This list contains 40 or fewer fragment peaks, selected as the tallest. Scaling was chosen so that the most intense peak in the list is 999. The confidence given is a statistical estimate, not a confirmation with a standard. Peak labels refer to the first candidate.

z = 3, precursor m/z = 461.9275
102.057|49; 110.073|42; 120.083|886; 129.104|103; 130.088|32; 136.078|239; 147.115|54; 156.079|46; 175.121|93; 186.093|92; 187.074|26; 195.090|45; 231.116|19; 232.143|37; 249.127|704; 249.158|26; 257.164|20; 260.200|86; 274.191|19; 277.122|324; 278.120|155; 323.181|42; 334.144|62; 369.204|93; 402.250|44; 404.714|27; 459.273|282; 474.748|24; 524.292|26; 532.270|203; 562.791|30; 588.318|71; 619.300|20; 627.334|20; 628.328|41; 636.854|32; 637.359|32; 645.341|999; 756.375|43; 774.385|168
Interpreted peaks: [(147.115, "y1"), (260.200, "y2"), (619.300, "y5"), (628.328, "y11++"), (524.292, "b5"), (562.791, "b10++"), (129.104, "y1-H2O"), (130.088, "y1-NH3"), (102.057, "imm(E)")]
Ranking:
1. KAN(-nh3)VQIKDEDLK (15%)
2. KANVQ(-nh3)IKDEDLK (15%)
Too few site-determining ions to place the modification firmly.
Precursor neutral mass: 1382.761 Da

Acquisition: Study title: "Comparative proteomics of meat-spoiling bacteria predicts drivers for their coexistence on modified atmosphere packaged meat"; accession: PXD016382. Conditions of this sample: material: bacterial cells; medium: meat simulation medium; time: exponential growth phase. Enzyme used for proteolysis: trypsin. The instrument was Q Exactive HF-X, and the fragmentation method was HCD.